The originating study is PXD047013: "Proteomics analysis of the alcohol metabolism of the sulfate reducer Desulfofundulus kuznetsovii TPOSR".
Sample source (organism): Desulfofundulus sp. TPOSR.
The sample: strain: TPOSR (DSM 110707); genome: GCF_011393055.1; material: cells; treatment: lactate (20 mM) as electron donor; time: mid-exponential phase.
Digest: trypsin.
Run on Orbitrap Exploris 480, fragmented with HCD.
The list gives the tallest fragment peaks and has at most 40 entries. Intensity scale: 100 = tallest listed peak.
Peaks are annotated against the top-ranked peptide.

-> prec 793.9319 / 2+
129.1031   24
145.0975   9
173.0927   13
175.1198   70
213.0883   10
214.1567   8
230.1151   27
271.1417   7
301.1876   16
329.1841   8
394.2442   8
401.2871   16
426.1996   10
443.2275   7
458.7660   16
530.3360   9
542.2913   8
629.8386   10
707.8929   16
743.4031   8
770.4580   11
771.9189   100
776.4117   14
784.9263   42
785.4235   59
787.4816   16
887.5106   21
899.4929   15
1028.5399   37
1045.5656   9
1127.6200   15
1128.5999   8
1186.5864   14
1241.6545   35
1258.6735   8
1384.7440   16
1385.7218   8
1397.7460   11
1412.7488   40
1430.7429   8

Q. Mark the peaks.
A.
  175.1198 y1
  401.2871 y3
  530.3360 y4
  1045.5656 y8
  1258.6735 y10
  629.8386 y10++
  743.4031 y13++
  329.1841 b4
  443.2275 b5
  542.2913 b6
  1186.5864 b11
  1412.7488 b13
  1028.5399 y8-NH3
  1127.6200 y9-NH3
  1241.6545 y10-NH3
  426.1996 b5-NH3
  301.1876 a4
  1384.7440 a13
  784.9263 precursor-H2O++
  785.4235 precursor-NH3++

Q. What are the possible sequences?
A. TGGLNVRETEELIR (confidence 95%)

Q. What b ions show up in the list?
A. b4, b5, b6, b11 and b13.

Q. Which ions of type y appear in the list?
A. y1, y3, y4, y8, y10 and y13.